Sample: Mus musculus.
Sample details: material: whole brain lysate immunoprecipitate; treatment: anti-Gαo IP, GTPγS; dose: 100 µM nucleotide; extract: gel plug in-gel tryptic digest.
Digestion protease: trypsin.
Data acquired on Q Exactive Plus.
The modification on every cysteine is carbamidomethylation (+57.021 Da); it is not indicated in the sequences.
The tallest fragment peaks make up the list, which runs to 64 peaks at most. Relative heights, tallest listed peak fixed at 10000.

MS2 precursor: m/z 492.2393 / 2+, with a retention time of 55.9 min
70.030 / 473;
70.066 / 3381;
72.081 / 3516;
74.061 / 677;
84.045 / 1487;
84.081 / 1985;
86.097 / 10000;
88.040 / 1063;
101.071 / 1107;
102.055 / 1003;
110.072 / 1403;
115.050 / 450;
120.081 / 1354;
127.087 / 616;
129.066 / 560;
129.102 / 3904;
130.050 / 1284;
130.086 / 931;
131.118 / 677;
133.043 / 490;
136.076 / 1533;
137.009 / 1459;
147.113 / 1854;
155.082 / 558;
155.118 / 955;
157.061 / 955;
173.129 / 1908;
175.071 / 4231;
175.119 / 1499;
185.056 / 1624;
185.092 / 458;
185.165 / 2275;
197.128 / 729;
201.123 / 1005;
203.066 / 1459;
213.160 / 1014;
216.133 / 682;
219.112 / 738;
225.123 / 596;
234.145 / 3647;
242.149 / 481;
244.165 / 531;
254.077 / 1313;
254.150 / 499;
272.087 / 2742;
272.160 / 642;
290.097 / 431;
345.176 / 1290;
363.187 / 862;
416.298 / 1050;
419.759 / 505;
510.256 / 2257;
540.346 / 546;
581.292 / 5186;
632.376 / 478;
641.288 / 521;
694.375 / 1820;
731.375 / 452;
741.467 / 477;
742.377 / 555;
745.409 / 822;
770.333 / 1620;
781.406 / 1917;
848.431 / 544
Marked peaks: imm. E-H2O = 84.045; imm. K-NH3 = 84.081; imm. L/I = 86.097; a1 = 88.040; imm. E = 102.055; imm. F = 120.081; y1-H2O = 129.102; y1-NH3 = 130.086; y1 = 147.113; internal SL-CO = 173.129; a2 = 175.071; b2-H2O = 185.056; internal SL = 201.123; b2 = 203.066; y2-H2O = 216.133; internal AF = 219.112; y2 = 234.145; internal SLA-H2O = 254.150; b3-H2O = 272.087; internal SLA = 272.160; b3 = 290.097; y3-H2O = 345.176; y3 = 363.187; y4 = 510.256; y5 = 581.292; y6 = 694.375; y7 = 781.406
Top hit: DSSLAFESK, 0.99
Molecular formula: C42H66N10O17
Monoisotopic mass: 982.4607 Da
Error: +3.4 ppm
Matched intensity: 61%
Bond coverage: 7 of 8
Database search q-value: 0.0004
Residues whose order the peaks leave open: D1-S2